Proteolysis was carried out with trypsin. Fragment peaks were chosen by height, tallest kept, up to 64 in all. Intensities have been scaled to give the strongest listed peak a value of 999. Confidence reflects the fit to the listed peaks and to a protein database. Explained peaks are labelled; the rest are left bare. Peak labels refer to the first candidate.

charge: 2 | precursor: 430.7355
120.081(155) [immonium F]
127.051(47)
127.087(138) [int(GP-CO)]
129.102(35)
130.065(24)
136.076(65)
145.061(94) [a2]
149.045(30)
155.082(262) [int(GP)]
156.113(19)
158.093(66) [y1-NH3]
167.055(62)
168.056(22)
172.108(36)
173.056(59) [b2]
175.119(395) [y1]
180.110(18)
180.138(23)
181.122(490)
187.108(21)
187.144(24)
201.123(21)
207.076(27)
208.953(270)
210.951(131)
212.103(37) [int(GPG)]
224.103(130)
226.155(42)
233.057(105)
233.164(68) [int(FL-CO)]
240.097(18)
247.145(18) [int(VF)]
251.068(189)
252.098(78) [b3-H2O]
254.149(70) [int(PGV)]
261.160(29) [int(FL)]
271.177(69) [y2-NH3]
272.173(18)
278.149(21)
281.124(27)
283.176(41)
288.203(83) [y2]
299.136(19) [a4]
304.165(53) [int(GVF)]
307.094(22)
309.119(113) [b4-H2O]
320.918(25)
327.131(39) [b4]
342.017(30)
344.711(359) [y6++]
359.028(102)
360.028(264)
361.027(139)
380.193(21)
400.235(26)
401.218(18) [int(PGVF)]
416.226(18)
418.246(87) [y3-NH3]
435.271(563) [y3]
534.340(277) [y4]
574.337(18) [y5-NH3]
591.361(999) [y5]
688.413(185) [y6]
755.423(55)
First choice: DGPGVFLR (0.99)
PTMs: none
Share of listed intensity explained: 62%
Precursor neutral mass: 859.456 Da
Residues the ladder does not order: D1-G2